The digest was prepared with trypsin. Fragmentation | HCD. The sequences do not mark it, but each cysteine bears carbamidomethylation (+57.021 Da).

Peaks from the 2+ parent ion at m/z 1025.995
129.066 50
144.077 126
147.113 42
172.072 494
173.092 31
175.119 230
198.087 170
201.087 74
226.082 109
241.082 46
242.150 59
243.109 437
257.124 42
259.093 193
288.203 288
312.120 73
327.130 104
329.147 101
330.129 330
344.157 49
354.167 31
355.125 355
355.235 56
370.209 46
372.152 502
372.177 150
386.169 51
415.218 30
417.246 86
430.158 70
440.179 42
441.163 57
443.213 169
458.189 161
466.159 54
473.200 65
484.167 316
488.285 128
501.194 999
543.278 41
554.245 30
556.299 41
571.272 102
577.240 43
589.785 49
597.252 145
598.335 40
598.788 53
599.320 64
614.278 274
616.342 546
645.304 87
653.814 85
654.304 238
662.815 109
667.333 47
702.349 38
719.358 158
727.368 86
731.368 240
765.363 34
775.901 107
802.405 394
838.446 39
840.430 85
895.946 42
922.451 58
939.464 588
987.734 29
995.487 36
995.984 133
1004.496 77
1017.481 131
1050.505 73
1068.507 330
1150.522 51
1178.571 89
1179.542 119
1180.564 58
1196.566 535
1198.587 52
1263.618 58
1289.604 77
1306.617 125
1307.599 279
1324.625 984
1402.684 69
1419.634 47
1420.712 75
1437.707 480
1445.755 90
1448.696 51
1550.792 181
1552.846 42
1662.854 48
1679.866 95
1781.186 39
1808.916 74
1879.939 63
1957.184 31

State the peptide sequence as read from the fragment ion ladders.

Precursor at m/z 1025.995 and 2+, hence neutral mass 2049.975 Da.

With water plus a proton (19.018) as the starting point, the y ladder from the C-terminus reads:
y1 175.119: +156.101 = R
y2 288.203: +113.084 = L/I
y3 417.246: +129.043 = E
y4 488.285: +71.039 = A
y5 616.342: +128.057 = Q
y6 731.368: +115.026 = D
y7 802.405: +71.037 = A
y8 939.464: +137.059 = H
y9 1068.507: +129.043 = E
y10 1196.566: +128.059 = Q
y11 1324.625: +128.059 = Q
y12 1437.707: +113.082 = L/I
y13 1550.792: +113.085 = L/I
The whole peptide (MH+) lies 500.19 above the last y ion, matching a gap that this step does not resolve

b series, N-terminal residue first, counted from a proton (1.007):
b? 172.072: +171.065 = possibly G + N
b? 243.109: +71.037 = A
b? 372.152: +129.043 = E
b? 501.194: +129.042 = E
b? 614.278: +113.084 = L/I
b? 727.368: +113.090 = L/I

From these steps alone: [171.065]AEELLQQEHADQAELR. Leu and Ile weigh the same, so both are written L.

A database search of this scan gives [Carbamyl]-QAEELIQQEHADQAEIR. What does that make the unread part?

171.065 = [Carbamyl]-Q (calculated 171.064)
Total: 2049.972 Da calculated, 2049.975 Da from the precursor.

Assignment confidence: 99%
Peak identities:
m/z 144.08: a1
m/z 172.07: b1
m/z 173.09: internal AE-CO
m/z 175.12: y1
m/z 201.09: internal AE
m/z 226.08: b2-NH3
m/z 241.08: internal EE-H2O
m/z 242.15: internal IQ
m/z 243.11: b2
m/z 257.12: internal QQ
m/z 259.09: internal EE
m/z 288.20: y2
m/z 312.12: internal AEE-H2O
m/z 329.15: internal QAE
m/z 330.13: internal AEE
m/z 344.16: a3
m/z 354.17: internal EEL-H2O
m/z 355.13: b3-NH3
m/z 355.24: internal LIQ
m/z 370.21: internal IQQ
m/z 372.15: b3
m/z 372.18: internal EEL
m/z 386.17: internal QQE
m/z 417.25: y3
m/z 443.21: internal AEEL
m/z 473.20: a4
m/z 484.17: b4-NH3
m/z 488.29: y4
m/z 501.19: b4
m/z 589.79: y10-H2O 2+
m/z 597.25: b5-NH3
m/z 598.34: y5-H2O
m/z 598.79: y10 2+
m/z 599.32: y5-NH3
m/z 614.28: b5
m/z 616.34: y5
m/z 653.81: y11-H2O 2+
m/z 654.30: y11-NH3 2+
m/z 662.82: y11 2+
m/z 719.36: y12 2+
m/z 727.37: b6
m/z 731.37: y6
m/z 775.90: y13 2+
m/z 802.41: y7
m/z 895.95: y15-H2O 2+
m/z 939.46: y8
m/z 1017.48: p-NH3 2+
m/z 1050.51: y9-H2O
m/z 1068.51: y9
m/z 1179.54: y10-NH3
m/z 1196.57: y10
m/z 1306.62: y11-H2O
m/z 1307.60: y11-NH3
m/z 1324.63: y11
m/z 1437.71: y12
m/z 1550.79: y13